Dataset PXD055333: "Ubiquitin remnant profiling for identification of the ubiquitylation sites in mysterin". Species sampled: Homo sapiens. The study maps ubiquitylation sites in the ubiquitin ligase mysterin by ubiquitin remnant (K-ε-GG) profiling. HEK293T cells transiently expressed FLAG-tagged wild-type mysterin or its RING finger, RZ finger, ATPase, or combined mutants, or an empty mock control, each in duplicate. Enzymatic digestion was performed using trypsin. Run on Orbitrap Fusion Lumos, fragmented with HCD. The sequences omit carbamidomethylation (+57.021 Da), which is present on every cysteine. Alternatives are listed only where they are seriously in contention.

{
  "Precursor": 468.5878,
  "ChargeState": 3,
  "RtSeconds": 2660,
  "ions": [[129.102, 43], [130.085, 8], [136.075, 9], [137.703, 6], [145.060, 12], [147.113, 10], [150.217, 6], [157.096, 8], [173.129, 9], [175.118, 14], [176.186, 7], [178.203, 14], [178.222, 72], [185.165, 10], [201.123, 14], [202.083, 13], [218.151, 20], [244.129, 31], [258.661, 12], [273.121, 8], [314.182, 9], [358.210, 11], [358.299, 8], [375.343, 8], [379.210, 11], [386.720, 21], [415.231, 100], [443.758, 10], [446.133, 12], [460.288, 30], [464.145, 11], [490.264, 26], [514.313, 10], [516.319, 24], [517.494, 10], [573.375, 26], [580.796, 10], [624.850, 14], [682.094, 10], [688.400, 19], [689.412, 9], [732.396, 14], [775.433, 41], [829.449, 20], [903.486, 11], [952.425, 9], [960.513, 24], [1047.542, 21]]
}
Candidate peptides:
1. SGVISGGASDLK(gg)AK - 0.99
Elemental formula: C58H102N18O22
Precursor error: -0.0 ppm
Intensity explained: 44%
Source protein: Structural maintenance of chromosomes protein 1A (SMC1A, Q14683)
Assigned peaks: y1-H2O (129.102); y1-NH3 (130.085); b2 (145.060); y1 (147.113); int. GV (157.096); y2-NH3 (201.123); int. SGG (202.083); y2 (218.151); b3 (244.129); int. SGGA (273.121); int. K(gg)A (314.182); y6-H2O^2 (379.210); y3 (460.288); y4 (573.375); y5 (688.400); y6 (775.433); y7-NH3 (829.449); y8 (903.486); y9 (960.513); y10 (1047.542)